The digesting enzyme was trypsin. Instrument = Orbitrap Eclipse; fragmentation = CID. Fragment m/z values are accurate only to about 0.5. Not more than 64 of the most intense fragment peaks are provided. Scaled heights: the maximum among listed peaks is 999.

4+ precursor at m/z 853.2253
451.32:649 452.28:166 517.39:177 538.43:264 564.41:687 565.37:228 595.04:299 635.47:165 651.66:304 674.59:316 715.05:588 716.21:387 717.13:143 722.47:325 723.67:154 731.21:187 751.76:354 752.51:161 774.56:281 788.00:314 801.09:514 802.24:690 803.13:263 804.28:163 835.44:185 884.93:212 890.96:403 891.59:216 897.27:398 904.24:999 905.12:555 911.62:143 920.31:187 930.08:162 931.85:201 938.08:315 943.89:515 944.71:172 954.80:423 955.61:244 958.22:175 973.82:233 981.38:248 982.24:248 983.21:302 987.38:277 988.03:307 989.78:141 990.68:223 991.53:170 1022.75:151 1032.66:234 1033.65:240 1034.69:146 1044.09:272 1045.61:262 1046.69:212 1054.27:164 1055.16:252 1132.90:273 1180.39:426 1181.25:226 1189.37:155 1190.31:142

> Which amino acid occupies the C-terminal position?
K, lysine.

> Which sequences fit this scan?
1) (tmtpro)-VGLLDC(cam)ALNSVTADSEINSLPTISALK(tmtpro) (near certain, 99%)

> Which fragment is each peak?
y1	451.32
y1 isotope	452.28
y7++ or b7++	517.39
y2	564.41
y2 isotope	565.37
y3	635.47
y10++ or b10++	674.59
y4	722.47
b13-H2O++	801.09
y5	835.44
y7 or b7	1033.65
y19++ or b19++	1132.90
b20-H2O++ or y20-H2O++	1180.39
y20++ or b20++	1189.37